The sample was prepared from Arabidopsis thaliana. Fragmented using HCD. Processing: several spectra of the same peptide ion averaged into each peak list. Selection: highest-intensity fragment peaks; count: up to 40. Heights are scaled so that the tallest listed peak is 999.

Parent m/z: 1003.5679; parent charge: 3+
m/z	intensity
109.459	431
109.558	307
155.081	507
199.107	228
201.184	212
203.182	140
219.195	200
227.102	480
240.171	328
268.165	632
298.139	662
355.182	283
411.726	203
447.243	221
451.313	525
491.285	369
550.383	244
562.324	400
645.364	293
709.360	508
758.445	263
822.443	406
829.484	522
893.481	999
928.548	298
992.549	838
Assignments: y1 +K[iTRAQ8plex] (451.313), y2 +V (550.383), b1 +[iTRAQ8plex]-W (491.285), b2 +A (562.324), b3 +M[Oxidation] (709.360), b4 +L (822.443), b5 +A (893.481), b6 +V (992.549), b3-CH4SO (645.364), b4-CH4SO (758.445), b5-CH4SO (829.484), b6-CH4SO (928.548), int(PG) (155.081), int(PE-CO) (199.107), int(PE) (227.102), int(AVP) (268.165), int(PEA) (298.139)
Proposed peptides: {"[iTRAQ8plex]-WAM[Oxidation]LAVPGILVPEALGYGNWVK[iTRAQ8plex]": "highly likely"}
Mods: an iTRAQ 8-plex tag on the N-terminus, oxidation on M3 and an iTRAQ 8-plex tag on K22; Intensity explained: 78%; From protein: Chlorophyll a-b binding protein 6, chloroplastic (LHCA1, Q01667); Residues: 93-114; Taxon: Arabidopsis thaliana